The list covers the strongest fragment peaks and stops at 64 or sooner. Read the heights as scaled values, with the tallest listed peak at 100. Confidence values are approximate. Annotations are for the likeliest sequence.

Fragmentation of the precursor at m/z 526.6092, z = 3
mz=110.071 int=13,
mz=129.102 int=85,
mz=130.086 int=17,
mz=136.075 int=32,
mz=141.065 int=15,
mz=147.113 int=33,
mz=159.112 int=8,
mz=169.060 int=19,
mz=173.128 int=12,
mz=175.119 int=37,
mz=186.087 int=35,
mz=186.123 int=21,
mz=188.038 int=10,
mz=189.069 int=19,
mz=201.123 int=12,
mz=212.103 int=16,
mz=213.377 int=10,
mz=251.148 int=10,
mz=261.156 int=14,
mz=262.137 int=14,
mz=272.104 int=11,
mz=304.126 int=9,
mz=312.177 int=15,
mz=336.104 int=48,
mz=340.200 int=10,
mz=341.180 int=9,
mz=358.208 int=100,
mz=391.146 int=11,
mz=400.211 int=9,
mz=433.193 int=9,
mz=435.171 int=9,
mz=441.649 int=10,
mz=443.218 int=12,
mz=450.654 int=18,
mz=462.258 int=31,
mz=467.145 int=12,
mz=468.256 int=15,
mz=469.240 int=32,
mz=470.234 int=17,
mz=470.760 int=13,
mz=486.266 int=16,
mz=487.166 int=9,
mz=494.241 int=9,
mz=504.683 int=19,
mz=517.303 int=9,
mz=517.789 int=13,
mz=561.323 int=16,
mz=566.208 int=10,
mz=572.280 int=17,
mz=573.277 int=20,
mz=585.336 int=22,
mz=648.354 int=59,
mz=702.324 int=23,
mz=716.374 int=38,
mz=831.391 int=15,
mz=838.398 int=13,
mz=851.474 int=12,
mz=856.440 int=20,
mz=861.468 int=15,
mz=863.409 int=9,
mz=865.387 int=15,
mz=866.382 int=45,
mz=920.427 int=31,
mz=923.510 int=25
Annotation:
mz,ion
129.102,y1-H2O
130.086,y1-NH3
147.113,y1
186.123,b2
262.137,y2
462.258,y4
470.234,b5-H2O
486.266,y9-H2O++
561.323,y5
648.354,y6
831.391,b8
861.468,y8
Leading candidate: GKSTNTQNVSVSIDK
Estimated probability: 0.99
Modified residues: none
Formula: C64H112N20O26
Calculated mass: 1576.8057 Da
Matched intensity: 26%
Backbone bonds with an ion: 8 of 14
Order not shown by the fragments: G1-K2, S3-Q7, S12-I13
Another precursor seems to contribute: MGM(+15.99)MVQPNK [z=2] - b2 189.069, y2 261.156, b3 336.104, y3 358.208, b4 467.145, b5 566.208, y5 585.336, y6 716.374, y7 863.409, y8 920.427

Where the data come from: Sampled organism(s): Maribacter sp. MAR_2009_72. Sample conditions: strain: MAR_2009_72 (DSM 29384); material: cells; medium: HaHa_100V with 0.3 g/L casamino acids; treatment: galactose; dose: 2 g/L; time: harvest at OD600 0.25. Proteolysis was carried out with trypsin. The instrument was Q Exactive HF, and the fragmentation method was HCD.